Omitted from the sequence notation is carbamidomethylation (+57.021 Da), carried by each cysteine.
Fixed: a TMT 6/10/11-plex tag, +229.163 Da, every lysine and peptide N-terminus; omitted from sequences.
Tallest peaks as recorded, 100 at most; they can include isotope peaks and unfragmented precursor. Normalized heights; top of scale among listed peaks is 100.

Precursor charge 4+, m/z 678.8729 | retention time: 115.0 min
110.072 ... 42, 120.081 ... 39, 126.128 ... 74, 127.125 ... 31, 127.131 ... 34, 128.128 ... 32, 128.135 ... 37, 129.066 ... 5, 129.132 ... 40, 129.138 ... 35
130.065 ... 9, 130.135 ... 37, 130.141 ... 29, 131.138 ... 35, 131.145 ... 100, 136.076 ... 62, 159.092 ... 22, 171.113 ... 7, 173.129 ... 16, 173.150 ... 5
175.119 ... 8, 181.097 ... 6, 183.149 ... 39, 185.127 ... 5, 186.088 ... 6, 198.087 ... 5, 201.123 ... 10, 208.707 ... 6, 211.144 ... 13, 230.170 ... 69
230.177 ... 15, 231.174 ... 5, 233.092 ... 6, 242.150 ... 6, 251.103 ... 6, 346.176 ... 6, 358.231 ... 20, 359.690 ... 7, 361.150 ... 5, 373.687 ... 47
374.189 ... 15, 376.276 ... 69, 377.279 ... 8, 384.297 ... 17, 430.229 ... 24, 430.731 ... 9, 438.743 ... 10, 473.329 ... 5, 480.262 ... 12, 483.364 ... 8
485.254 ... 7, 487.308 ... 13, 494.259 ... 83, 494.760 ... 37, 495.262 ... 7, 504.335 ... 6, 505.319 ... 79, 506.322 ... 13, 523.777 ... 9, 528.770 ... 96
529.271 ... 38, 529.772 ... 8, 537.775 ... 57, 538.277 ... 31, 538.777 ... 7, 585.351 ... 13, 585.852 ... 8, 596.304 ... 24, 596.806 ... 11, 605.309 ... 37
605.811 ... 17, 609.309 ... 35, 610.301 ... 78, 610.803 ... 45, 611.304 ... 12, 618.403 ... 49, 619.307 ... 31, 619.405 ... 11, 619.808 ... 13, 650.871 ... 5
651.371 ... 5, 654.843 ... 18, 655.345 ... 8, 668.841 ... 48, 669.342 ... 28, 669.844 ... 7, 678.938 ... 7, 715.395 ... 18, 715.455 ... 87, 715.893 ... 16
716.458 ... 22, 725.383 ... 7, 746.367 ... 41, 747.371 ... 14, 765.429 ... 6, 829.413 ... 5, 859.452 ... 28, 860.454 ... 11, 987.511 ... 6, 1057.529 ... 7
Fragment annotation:
m/z 131.145: reporter ion
m/z 528.770: b(7)-18^2
m/z 715.455: y(4)
m/z 494.259: b(6)^2
m/z 505.319: y(2)
m/z 610.301: b(8)-18^2
m/z 126.128: reporter ion
m/z 230.170: whole tag
m/z 376.276: y(1)
m/z 136.076: immonium Y
m/z 537.775: b(7)^2
m/z 618.403: y(3)
m/z 668.841: b(9)^2
m/z 373.687: b(4)^2
m/z 610.803: b(8)-18^2 isotope
m/z 110.072: immonium H
m/z 746.367: b(4)
m/z 129.132: reporter ion
m/z 183.149: int. PL-28
m/z 529.271: b(7)-18^2 isotope
m/z 128.135: reporter ion
m/z 494.760: b(6)^2 isotope
m/z 130.135: reporter ion
m/z 129.138: reporter ion
m/z 131.138: reporter ion
m/z 609.309: b(3)
m/z 127.131: reporter ion
m/z 128.128: reporter ion
m/z 127.125: reporter ion
m/z 538.277: b(7)^2 isotope
m/z 619.307: b(8)^2
m/z 130.141: reporter ion
m/z 669.342: b(9)^2 isotope
m/z 859.452: b(5)
m/z 430.229: b(5)^2
m/z 716.458: y(4) isotope
m/z 358.231: y(4)^2
m/z 173.129: int. SL-28
m/z 374.189: b(4)^2 isotope
m/z 747.371: b(4) isotope
m/z 211.144: int. PL
m/z 506.322: y(2) isotope
m/z 487.308: y(2)-18
m/z 619.808: b(8)^2 isotope
m/z 611.304: b(8)-18^2 2nd isotope
m/z 860.454: b(5) isotope
m/z 619.405: y(3) isotope
m/z 201.123: int. SL
m/z 430.731: b(5)^2 isotope
m/z 377.279: y(1) isotope
m/z 529.772: b(7)-18^2 2nd isotope
m/z 485.254: b(6)-18^2
m/z 725.383: b(10)^2
m/z 538.777: b(7)^2 2nd isotope
m/z 495.262: b(6)^2 2nd isotope
m/z 669.844: b(9)^2 2nd isotope
m/z 171.113: int. LG
m/z 251.103: int. SY
m/z 987.511: b(6)
m/z 242.150: int. LQ
m/z 186.088: int. GQ
m/z 233.092: int. SY-18
m/z 231.174: whole tag isotope
Shortlist:
1. YTDHLQSYVIYSLGQPLEK - high
PTMs: only the fixed ones | Theoretical neutral mass: 2711.4576 Da | Explained intensity: 83% | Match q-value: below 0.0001 | Source protein: Exocyst complex component 1 (EXOC1, Q9NV70) | Protein positions: 759-777 | Organism: Homo sapiens | Measured neutral mass: 2711.462 Da | Order taken from the database: Y1-D3, Y11-Q15

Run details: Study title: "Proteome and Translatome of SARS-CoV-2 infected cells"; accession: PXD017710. Origin (species): Homo sapiens. Sample conditions: run type: fraction series; material: cells; fraction: 7. Protease: trypsin. MS/MS on Q Exactive HF, fragmentation by HCD.